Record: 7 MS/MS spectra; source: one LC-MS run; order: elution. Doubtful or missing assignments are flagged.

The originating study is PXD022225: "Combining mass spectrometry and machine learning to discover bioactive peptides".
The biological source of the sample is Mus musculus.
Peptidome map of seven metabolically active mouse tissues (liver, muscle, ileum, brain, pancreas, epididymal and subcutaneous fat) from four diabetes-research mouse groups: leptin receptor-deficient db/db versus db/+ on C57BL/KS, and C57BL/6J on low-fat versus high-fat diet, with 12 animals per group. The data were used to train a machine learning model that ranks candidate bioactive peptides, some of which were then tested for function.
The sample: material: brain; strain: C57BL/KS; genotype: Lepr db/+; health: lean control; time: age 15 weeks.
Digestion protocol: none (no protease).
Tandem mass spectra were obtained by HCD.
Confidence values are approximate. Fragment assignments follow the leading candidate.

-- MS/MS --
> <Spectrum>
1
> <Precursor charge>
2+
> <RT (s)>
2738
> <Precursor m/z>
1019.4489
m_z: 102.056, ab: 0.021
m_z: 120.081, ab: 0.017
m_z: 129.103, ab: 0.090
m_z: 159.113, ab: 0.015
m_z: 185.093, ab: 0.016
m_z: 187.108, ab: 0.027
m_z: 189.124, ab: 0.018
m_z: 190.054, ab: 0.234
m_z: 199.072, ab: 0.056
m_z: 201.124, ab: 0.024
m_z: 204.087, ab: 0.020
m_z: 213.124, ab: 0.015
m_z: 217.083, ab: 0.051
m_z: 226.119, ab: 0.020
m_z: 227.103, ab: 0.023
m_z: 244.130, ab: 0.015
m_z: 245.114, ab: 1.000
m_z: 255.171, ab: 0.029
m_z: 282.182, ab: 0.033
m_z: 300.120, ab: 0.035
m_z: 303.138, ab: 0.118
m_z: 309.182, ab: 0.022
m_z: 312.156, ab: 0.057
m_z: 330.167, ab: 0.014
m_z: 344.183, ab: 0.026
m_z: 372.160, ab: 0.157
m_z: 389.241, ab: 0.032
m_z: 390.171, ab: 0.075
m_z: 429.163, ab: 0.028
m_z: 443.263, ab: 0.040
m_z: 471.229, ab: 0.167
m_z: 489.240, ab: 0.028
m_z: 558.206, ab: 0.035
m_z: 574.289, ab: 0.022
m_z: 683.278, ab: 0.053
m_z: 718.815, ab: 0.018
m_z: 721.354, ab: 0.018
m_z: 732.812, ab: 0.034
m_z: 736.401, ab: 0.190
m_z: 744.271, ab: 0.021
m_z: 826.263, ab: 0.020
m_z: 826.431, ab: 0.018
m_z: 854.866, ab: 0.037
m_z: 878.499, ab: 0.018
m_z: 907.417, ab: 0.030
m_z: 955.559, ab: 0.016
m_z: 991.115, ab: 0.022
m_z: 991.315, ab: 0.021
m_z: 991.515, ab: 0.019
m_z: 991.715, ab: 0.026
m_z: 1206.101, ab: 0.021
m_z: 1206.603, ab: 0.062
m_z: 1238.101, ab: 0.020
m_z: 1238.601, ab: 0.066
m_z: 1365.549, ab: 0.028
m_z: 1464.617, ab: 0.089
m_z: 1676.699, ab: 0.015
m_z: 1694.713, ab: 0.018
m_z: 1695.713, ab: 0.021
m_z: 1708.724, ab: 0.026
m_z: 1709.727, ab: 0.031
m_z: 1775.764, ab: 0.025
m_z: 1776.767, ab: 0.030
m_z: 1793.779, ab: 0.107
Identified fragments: y2 +PE 245.114 | y3 +V 344.183 | y15 1708.724 | y15^2 854.866 | b2 +ES 217.083 | b3 +L 330.167 | b15 1694.713 | b16 +V 1793.779 | y2-18 227.103 | b2-18 199.072 | b3-18 312.156 | b15-18 1676.699 | b16-18 1775.764 | a1 102.056 | internal-PS 185.093 | internal-SL 201.124 | internal-PSD 300.120 | internal-PSDE 429.163 | internal-PSDEE 558.206 | b15 M+1 1695.713 | y15 M+1 1709.727 | b16-18 M+1 1776.767
Call: ESLPSDEEGENYSKEVPE (prob. 60%); alternatively anything else (prob. 40%)

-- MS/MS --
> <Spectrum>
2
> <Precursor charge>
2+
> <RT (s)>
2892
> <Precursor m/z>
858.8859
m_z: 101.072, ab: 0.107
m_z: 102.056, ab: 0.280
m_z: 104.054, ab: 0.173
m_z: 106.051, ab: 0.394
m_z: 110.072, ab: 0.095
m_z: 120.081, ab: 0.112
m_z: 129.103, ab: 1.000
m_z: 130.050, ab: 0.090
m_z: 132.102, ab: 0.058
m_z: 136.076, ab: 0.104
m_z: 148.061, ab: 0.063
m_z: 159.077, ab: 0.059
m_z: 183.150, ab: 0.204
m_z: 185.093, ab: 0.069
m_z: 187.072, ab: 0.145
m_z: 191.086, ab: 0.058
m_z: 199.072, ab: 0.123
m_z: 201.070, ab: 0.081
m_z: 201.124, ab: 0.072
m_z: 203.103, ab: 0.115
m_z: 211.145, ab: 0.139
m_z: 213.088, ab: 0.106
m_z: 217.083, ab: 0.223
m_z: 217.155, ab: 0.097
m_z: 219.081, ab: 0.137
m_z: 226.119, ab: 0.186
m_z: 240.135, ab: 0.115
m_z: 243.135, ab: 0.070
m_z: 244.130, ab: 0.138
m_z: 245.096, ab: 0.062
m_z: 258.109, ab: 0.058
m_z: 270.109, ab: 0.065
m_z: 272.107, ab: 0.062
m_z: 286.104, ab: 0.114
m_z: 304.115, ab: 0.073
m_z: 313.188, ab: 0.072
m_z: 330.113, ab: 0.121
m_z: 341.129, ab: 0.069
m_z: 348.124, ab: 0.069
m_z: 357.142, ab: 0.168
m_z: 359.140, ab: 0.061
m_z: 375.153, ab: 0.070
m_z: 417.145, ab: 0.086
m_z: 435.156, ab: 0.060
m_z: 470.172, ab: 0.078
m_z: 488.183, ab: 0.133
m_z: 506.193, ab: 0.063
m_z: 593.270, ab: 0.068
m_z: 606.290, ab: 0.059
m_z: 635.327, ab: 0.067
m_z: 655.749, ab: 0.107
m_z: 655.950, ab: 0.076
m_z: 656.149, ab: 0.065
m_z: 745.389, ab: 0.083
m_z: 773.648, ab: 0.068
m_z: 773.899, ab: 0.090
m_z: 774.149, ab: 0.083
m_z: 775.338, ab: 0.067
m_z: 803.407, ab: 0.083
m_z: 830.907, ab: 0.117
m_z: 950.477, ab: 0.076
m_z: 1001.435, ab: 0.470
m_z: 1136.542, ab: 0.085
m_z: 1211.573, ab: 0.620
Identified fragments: y7 775.338 | y9 +PE 1001.435 | y11 +PL 1211.573 | y11^2 606.290 | b2 +MS 219.081 | b3 +E 348.124 | b4 +S 435.156 | b5 +A 506.193 | y2-18 187.072 | b2-18 201.070 | b3-18 330.113 | b4-18 417.145 | b5-18 488.183 | a2 191.086 | internal-SES-18 286.104 | internal-SES 304.115 | internal-SESA 375.153 | internal-PETHQ 593.270 | Imm-Q 101.072 | Imm-E 102.056 | Imm-M 104.054 | Imm-H 110.072 | Imm-F 120.081
Call: MSESAPLPETHQFGEG (prob. 90%)

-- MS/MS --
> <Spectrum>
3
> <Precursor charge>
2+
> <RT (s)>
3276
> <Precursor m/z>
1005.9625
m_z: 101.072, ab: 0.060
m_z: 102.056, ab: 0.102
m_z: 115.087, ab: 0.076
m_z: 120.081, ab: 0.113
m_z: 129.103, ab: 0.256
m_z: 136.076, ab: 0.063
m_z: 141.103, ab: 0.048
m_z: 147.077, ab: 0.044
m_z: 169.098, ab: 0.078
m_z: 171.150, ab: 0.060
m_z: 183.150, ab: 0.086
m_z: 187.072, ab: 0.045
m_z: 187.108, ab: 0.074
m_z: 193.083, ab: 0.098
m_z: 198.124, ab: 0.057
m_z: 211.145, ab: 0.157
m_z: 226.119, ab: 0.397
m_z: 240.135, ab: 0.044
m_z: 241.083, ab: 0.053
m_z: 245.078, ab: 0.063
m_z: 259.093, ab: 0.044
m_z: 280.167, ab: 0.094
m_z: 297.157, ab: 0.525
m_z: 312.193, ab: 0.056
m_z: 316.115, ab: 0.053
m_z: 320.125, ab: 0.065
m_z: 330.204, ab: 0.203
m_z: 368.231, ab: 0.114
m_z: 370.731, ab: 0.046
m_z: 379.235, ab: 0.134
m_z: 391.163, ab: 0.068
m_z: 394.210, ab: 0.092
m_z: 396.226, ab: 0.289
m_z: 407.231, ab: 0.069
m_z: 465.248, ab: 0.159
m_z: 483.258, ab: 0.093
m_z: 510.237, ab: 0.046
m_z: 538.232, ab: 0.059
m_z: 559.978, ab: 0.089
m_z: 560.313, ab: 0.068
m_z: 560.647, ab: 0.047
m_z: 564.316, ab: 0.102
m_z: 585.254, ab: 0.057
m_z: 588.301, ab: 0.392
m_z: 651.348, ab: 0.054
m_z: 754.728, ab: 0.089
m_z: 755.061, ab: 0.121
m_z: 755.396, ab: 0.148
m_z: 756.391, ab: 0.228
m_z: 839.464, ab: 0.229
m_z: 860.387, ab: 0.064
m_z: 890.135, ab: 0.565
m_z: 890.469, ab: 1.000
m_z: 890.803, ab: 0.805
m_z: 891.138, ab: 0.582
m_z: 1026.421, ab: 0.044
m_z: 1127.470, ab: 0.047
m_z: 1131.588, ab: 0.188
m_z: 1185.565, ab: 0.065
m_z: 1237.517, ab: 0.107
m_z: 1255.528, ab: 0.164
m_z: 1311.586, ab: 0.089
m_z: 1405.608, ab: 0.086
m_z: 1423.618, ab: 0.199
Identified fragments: y2 +SS 193.083 | y6 588.301 | y8 +PA 756.391 | b3 +FGD 320.125 | b4 +A 391.163 | b5 +F 538.232 | b11 1026.421 | b12 +T 1127.470 | b13 +Q 1255.528 | b15 +PA 1423.618 | b13-18 1237.517 | b15-18 1405.608 | a5 510.237 | Imm-Q 101.072 | Imm-E 102.056 | Imm-F 120.081
Call: FGDAFGSGASETQPAPQAVSS (prob. 90%)

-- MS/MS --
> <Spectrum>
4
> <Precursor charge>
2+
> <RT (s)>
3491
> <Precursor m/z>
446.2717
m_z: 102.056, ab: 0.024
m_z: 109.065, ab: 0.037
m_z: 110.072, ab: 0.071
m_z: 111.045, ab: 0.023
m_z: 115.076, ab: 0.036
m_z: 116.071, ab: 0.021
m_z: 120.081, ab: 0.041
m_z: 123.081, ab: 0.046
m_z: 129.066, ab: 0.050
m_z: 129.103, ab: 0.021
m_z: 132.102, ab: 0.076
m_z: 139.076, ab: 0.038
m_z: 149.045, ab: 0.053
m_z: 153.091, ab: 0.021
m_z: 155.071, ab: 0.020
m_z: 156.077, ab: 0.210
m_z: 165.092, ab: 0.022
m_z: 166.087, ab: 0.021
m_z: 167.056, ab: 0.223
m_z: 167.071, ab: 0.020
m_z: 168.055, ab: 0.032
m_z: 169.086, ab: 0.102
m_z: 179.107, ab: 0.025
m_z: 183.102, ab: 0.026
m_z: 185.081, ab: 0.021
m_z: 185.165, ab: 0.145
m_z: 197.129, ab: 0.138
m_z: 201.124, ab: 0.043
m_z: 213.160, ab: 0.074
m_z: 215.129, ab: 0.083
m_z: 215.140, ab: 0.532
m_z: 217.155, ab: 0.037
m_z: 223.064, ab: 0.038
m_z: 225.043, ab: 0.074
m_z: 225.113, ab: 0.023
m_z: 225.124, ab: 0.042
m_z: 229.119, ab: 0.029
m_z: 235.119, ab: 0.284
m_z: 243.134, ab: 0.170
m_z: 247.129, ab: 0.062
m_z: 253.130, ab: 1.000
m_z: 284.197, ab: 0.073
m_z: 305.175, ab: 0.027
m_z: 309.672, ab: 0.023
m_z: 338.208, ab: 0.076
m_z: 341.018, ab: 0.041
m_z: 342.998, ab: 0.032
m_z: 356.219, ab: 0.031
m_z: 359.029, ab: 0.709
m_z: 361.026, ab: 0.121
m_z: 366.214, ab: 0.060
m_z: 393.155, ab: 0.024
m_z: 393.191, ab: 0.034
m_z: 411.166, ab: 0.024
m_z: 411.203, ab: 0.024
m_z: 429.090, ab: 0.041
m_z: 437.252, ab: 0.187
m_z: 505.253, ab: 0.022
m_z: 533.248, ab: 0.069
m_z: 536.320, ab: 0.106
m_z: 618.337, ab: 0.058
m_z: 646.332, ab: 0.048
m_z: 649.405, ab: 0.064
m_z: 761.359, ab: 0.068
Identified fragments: y1 +H 156.077 | y2 +P 253.130 | y3 +L 366.214 | y4 +A 437.252 | y5 +V 536.320 | y6 +L 649.405 | b2 +EI 243.134 | b3 +L 356.219 | y2-18 235.119 | b2-18 225.124 | b3-18 338.208 | a1 102.056 | a2 215.140 | internal-LV-28 185.165 | internal-LV 213.160 | internal-LVA 284.197 | Imm-H 110.072
Call: EILVALPH (prob. 98%)

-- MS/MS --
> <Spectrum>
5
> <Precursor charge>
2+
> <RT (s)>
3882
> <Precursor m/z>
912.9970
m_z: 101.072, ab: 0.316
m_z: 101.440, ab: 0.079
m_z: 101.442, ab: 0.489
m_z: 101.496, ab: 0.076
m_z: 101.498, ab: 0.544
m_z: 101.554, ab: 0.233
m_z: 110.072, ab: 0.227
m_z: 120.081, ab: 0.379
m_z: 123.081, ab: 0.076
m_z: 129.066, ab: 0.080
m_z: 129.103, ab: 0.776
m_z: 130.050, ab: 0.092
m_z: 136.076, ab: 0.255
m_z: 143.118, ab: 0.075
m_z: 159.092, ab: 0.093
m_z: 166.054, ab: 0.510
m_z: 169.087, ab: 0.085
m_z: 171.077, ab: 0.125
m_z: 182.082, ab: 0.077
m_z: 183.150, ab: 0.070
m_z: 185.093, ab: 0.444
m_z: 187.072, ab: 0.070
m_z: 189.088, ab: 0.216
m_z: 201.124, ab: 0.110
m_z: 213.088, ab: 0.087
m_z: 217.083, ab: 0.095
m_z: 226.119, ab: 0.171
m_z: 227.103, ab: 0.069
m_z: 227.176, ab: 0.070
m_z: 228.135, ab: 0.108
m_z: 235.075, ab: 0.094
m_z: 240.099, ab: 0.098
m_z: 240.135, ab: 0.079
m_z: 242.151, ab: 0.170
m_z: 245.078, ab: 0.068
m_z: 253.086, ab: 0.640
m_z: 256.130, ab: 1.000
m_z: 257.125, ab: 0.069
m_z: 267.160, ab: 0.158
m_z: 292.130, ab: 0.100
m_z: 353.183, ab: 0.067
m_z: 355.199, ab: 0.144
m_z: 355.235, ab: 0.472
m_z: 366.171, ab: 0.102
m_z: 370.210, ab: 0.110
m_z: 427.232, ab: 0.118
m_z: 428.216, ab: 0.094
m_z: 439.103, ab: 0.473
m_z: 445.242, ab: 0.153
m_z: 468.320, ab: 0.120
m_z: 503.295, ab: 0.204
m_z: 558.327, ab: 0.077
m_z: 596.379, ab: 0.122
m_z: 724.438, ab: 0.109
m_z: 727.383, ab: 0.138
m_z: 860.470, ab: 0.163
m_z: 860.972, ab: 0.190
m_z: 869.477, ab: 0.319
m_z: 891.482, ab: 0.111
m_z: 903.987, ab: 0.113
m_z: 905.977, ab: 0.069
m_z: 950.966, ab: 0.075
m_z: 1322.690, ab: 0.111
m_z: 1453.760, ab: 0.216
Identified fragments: y4 503.295 | b2 +(ac)-AA 185.093 | b3 +A 256.130 | b4 +V 355.199 | b12 1322.690 | b15^2 +QLR 860.470 | y12-17 1453.760 | y12-17^2 727.383 | a3 228.135 | parent-18^2 903.987 | internal-AAV 242.151 | Imm-Q 101.072 | Imm-W 159.092 | b15^2 M+1 860.972
Call: (ac)-AAAVPQRAWTVEQLRS (prob. 90%)

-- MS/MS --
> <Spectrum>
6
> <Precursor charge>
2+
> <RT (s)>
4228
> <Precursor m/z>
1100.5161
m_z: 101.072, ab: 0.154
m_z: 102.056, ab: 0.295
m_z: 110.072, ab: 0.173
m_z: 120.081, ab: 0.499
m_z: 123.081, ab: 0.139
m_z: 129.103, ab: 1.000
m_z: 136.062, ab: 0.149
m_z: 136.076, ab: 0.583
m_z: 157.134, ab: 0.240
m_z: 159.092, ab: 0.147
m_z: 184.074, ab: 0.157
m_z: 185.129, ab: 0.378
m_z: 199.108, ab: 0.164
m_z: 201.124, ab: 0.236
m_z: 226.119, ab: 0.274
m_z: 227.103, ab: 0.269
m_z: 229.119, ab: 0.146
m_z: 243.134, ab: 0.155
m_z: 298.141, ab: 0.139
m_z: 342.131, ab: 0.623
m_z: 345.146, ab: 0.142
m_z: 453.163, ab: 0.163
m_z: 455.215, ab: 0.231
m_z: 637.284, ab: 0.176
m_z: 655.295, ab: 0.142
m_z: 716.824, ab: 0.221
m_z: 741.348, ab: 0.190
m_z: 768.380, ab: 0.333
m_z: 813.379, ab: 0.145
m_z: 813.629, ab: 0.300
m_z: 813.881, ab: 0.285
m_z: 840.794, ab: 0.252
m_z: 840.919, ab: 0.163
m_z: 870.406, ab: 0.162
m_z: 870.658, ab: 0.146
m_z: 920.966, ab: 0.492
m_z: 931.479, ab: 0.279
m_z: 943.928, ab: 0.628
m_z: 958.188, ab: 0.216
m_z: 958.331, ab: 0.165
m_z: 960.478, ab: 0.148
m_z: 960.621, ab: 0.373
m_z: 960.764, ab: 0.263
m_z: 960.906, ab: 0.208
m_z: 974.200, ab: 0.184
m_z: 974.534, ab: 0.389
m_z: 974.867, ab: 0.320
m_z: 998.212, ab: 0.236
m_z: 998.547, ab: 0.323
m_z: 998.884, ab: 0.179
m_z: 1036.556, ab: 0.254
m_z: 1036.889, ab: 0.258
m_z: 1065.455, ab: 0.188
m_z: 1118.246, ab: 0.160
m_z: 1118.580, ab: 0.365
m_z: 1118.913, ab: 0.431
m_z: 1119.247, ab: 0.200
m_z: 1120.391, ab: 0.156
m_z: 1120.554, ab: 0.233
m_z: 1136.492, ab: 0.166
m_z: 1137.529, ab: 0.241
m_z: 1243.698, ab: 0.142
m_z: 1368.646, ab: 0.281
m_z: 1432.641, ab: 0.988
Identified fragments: y8 1065.455 | y9 +A 1136.492 | y12 +PQA 1432.641 | y12^2 716.824 | y16^2 943.928 | b2 +AL 185.129 | b6 655.295 | b7 +L 768.380 | y2-18 243.134 | y12-64 1368.646 | b6-18 637.284 | a2 157.134 | internal-PED 342.131 | internal-PEDL 455.215 | Imm-Q 101.072 | Imm-E 102.056
Call: ALEPEDLPQAAEQDEM(ox)RLE (prob. 90%)

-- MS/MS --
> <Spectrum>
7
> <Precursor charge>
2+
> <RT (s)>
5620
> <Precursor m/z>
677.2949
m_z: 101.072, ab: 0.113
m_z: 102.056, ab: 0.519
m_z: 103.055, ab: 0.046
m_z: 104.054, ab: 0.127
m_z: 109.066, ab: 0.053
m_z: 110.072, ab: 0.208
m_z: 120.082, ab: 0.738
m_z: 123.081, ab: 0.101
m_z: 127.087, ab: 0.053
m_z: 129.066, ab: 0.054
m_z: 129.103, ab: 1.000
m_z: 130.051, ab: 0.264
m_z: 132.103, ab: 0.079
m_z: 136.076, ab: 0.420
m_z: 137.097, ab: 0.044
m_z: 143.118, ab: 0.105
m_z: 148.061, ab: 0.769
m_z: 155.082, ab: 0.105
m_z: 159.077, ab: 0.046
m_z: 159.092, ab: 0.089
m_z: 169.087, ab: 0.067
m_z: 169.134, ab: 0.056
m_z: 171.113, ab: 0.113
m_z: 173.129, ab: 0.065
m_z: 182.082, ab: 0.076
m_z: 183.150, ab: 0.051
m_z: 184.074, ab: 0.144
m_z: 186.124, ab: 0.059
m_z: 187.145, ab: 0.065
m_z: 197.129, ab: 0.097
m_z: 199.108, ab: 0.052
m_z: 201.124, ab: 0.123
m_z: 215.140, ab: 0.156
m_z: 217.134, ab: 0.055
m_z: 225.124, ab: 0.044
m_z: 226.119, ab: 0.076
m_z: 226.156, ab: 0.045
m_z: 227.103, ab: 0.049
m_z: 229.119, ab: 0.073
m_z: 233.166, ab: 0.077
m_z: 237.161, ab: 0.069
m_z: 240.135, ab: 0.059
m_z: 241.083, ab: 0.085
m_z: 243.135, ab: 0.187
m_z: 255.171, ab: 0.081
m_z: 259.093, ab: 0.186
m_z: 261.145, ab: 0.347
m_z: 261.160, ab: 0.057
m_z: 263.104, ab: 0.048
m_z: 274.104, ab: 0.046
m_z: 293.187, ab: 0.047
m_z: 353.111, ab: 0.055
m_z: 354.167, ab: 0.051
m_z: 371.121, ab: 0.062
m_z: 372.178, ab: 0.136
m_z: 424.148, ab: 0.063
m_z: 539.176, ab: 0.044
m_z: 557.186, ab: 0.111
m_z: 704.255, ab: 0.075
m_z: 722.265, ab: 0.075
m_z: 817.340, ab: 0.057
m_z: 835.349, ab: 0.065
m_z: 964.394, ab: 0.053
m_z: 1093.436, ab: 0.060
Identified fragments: y1 +E 148.061 | y2 +L 261.145 | b7 722.265 | b8 +L 835.349 | b9 +E 964.394 | b10 +E 1093.436 | y1-18 130.051 | y2-18 243.135 | y3-18 372.178 | b4-18 371.121 | b6-18 557.186 | b7-18 704.255 | b8-18 817.340 | a1 102.056 | a2 159.077 | a3 274.104 | internal-FL-28 233.166 | internal-EE-18 241.083 | internal-EE 259.093 | internal-FL 261.160 | internal-DF 263.104 | Imm-F 120.082
Call: EGDSADFLEELE (prob. 90%)